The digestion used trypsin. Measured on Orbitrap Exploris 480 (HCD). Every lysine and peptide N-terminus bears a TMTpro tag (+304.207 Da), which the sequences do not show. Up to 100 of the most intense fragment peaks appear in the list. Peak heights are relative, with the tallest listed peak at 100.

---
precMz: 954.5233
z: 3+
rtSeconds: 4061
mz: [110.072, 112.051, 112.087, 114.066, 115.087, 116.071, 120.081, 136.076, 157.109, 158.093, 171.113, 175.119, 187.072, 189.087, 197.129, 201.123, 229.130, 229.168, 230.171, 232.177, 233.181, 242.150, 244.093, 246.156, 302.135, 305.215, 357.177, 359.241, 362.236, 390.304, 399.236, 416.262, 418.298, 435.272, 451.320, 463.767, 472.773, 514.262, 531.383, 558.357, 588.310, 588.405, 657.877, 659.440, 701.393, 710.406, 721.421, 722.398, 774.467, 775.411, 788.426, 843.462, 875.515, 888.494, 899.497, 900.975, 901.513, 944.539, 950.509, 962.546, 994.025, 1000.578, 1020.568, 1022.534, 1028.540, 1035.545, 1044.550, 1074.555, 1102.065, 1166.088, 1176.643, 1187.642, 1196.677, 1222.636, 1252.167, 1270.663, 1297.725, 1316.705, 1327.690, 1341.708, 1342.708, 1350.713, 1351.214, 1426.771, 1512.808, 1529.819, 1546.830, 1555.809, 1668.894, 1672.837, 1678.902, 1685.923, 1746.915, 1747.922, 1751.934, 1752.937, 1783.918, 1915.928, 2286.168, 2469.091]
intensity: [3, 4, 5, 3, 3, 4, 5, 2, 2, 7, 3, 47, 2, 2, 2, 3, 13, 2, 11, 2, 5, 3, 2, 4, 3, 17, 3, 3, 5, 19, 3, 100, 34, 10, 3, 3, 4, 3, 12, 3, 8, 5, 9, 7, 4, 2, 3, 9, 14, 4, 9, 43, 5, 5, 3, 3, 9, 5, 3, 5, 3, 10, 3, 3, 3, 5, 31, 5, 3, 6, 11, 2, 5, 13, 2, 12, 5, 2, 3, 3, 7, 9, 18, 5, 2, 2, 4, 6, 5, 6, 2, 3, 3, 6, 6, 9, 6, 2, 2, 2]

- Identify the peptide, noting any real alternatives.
  ILGADTSVDLEETGRVLSIGDGIAR [99%]

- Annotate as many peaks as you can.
  y4 = 416.262; y1 = 175.119; y16++ = 843.462; b1 = 418.298; y20++ = 1044.550; a1 = 390.304; whole tag = 305.215; b5 = 774.467; y24++ = 1222.636; y2-NH3 = 229.130; b2 = 531.383; b9 = 1176.643; y10 = 1000.578; y9 = 901.513; y13++ = 657.877; y14++ = 722.398; y8 = 788.426; y6 = 588.310; b4 = 659.440; y1-NH3 = 158.093; y15-NH3 = 1555.809; y23++ = 1166.088; y17-NH3 = 1783.918; y20-H2O++ = 1035.545; y13-NH3 = 1297.725; immonium R-NH3 = 112.087; y12-NH3 = 1196.677; b3 = 588.405; b7 = 962.546; b7-H2O = 944.539; b6 = 875.515; y16-NH3 = 1668.894; y14-NH3 = 1426.771; y7 = 701.393; y2 = 246.156; internal-LS = 201.123; y3 = 359.241; internal-LGAD = 357.177; y4-NH3 = 399.236; y17++ = 900.975; y21++ = 1102.065; y16 = 1685.923; internal-SVD = 302.135; internal-LG = 171.113; y18++ = 950.509; y19++ = 994.025; y5-NH3 = 514.262; internal-LGA = 242.150; b22++ = 1252.167; y1-H2O = 157.109; internal-GAD = 244.093; internal-AD = 187.072; internal-TS = 189.087

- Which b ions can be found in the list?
  b1, b2, b3, b4, b5, b6, b7, b9 and b22.

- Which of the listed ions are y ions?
  y1, y2, y3, y4, y6, y7, y8, y9, y10, y13, y14, y16, y17, y18, y19, y20, y21, y23 and y24.